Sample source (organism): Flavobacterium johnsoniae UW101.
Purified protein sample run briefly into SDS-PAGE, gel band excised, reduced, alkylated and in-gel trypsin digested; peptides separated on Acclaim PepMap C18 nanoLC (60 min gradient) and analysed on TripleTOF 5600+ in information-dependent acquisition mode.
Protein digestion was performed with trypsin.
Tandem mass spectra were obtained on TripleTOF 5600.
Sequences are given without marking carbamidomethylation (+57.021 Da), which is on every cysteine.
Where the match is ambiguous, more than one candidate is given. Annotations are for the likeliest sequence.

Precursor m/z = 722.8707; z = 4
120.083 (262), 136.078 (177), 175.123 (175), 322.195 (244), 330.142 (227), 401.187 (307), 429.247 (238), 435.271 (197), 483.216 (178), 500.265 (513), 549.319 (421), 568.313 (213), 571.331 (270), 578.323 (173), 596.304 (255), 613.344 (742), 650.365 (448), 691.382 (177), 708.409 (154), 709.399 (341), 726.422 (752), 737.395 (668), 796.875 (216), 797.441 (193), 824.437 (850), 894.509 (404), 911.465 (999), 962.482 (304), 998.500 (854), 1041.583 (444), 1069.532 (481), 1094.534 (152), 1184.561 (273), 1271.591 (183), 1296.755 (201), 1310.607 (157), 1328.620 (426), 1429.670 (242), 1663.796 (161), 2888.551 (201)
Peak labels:
  120.083 imm(F)
  136.078 imm(Y)
  175.123 y(1)
  322.195 y(2)
  330.142 b(3)
  401.187 b(4)
  435.271 y(3)
  483.216 b(5)-NH3
  500.265 b(5)
  549.319 y(4)
  571.331 PAFLAA internal
  596.304 b(6)-NH3
  613.344 b(6)
  650.365 y(5)
  708.409 b(7)-H2O
  709.399 b(7)-NH3
  726.422 b(7)
  737.395 y(6)
  796.875 y(15) 2+
  824.437 y(7)
  894.509 b(9)
  911.465 y(8)
  998.500 y(9)
  1041.583 b(10)
  1069.532 y(10)
  1184.561 y(11)
  1271.591 y(12)
  1296.755 b(13)
  1310.607 y(13)-H2O
  1328.620 y(13)
  1429.670 y(14)
  1663.796 y(16)
Peptide: SNQAVLLPAFLAAYTGSDASSSSTNIFR [very strong]
Formula: C127H198N34O43
Calculated monoisotopic mass: 2887.4352 Da
Precursor error: +6.4 ppm
Backbone bonds with an ion: 23 of 27
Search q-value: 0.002
Protein's organism: Flavobacterium johnsoniae
Precursor neutral mass: 2887.454 Da
Order not shown by the fragments: S1-Q3, P8-A9, L11-A12